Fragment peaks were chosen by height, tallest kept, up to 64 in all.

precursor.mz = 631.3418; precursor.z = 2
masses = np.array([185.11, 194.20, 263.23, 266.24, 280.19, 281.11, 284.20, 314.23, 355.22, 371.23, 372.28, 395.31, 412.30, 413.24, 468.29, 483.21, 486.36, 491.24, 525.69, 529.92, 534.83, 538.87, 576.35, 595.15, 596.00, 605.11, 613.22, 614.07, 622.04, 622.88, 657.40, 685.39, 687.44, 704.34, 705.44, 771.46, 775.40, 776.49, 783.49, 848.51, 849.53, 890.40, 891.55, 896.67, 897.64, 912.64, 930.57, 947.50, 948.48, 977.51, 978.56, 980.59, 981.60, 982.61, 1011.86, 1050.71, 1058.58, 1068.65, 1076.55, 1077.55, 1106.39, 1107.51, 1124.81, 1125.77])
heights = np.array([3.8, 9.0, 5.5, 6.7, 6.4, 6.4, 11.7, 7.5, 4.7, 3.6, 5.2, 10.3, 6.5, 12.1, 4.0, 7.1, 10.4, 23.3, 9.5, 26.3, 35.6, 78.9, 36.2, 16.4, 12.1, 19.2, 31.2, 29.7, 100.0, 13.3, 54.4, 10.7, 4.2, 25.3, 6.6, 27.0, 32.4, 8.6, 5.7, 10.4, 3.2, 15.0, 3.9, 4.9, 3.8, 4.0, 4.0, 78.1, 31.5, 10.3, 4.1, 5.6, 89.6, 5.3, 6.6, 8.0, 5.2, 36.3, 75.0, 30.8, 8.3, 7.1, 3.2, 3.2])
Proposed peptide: GK[+8.0142]SPLNPNNFR[+10.0083] [0.99]
Chemical formula: C42[13C]12H86N12[15N]6O16; Error: -0.3 ppm; Bond coverage: 6 of 10; From protein: Putative formate dehydrogenase SAV2309 (SAV2309, Q931G2); Protein positions: 943-953
What each peak is:
m/z 622.04: parent-H2O^2
m/z 981.60: y8
m/z 657.40: y5
m/z 1068.65: y9
m/z 534.83: y9^2
m/z 771.46: y6
m/z 491.24: b5 or y8^2
m/z 685.39: b7-NH3
m/z 194.20: b2
m/z 314.23: y2-H2O
m/z 281.11: b3
m/z 263.23: b3-H2O
m/z 982.61: y8 iso1
m/z 912.64: b9-H2O
m/z 930.57: b9
m/z 185.11: y1

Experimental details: Sample organism: Staphylococcus aureus subsp. aureus str. Newman. The proteins were cleaved with trypsin. Fragment masses are of low resolution, good to about 0.5 m/z.